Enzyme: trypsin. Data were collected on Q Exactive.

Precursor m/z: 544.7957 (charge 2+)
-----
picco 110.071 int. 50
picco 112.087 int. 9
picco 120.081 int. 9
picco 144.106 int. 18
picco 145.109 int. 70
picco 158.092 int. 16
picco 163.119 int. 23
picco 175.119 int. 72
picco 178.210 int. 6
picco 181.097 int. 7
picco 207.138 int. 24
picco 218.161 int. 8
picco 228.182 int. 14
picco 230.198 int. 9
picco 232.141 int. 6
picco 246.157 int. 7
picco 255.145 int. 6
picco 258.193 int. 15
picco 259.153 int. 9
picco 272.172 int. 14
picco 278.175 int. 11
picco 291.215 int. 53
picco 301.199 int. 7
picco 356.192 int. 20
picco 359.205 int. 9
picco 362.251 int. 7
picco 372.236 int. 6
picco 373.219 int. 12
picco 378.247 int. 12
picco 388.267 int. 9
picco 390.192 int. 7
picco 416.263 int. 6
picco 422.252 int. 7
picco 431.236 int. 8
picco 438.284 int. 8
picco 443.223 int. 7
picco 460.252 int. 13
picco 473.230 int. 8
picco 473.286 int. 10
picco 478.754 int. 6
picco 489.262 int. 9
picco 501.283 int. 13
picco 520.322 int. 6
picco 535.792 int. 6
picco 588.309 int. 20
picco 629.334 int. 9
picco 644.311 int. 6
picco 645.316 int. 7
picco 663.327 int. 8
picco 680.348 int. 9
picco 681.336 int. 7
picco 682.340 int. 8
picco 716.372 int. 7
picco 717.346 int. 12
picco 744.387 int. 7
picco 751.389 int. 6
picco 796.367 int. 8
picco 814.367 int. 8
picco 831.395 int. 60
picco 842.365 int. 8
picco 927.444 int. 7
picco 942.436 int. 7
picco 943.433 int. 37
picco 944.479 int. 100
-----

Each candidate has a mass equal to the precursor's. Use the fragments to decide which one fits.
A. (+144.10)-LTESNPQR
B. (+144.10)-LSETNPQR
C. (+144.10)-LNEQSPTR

Candidate C: (+144.10)-LNEQSPTR. The b and y ions that match come to 3 for A, 3 for B and 11 for C.

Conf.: near certain
Peak annotations: {"y1": 175.119, "y3": 373.219, "y4": 460.252, "y5": 588.309, "y6": 717.346, "y7": 831.395, "b1": 258.193, "b2": 372.236, "b3": 501.283, "b4": 629.334, "b5": 716.372, "y1-NH3": 158.092, "y3-NH3": 356.192, "y4-NH3": 443.223, "y7-NH3": 814.367, "a1": 230.198, "a3": 473.286, "parent-H2O 2+": 535.792, "immonium R-NH3": 112.087, "intact tag": 145.109}